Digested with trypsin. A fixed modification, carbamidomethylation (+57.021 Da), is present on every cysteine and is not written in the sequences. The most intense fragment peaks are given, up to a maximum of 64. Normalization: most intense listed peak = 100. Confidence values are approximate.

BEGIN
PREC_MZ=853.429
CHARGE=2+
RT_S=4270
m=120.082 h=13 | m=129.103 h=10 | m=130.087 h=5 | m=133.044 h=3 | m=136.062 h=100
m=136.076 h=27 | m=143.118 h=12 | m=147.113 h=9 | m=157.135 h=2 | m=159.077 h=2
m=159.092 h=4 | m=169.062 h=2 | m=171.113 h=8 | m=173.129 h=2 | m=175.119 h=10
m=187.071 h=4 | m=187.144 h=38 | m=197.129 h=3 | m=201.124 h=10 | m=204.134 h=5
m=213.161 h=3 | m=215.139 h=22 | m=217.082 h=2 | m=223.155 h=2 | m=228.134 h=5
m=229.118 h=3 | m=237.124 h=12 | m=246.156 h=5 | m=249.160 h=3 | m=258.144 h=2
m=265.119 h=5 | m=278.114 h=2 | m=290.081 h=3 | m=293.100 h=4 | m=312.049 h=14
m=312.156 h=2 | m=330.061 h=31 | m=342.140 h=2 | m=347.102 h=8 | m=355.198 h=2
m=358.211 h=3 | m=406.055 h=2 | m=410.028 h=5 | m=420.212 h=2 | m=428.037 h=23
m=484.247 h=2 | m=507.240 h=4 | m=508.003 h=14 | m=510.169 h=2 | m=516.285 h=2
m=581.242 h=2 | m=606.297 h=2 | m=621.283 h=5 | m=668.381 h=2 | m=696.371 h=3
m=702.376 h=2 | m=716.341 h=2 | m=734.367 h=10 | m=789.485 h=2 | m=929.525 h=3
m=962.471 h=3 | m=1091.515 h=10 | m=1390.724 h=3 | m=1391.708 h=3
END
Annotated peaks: 147.11 y(1) | 420.21 y(4) | 507.24 y(5) | 621.28 y(6) | 734.37 y(7) | 962.47 y(9) | 1091.52 y(10) | 215.14 b(2) | 129.10 y(1)-18 | 130.09 y(1)-17 | 197.13 b(2)-18 | 484.25 b(5)-18 | 187.14 a(2)
Proposed peptide: TLADTLEEVLNSSADK
Assignment confidence: 99%
Competing matches: -
Modified residues: none
Cleavages seen: 8 of 15
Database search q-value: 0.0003
Observed mass: 1704.843 Da
Stretches of unproven order: T1-L2, A3-L6, E8-V9, S13-D15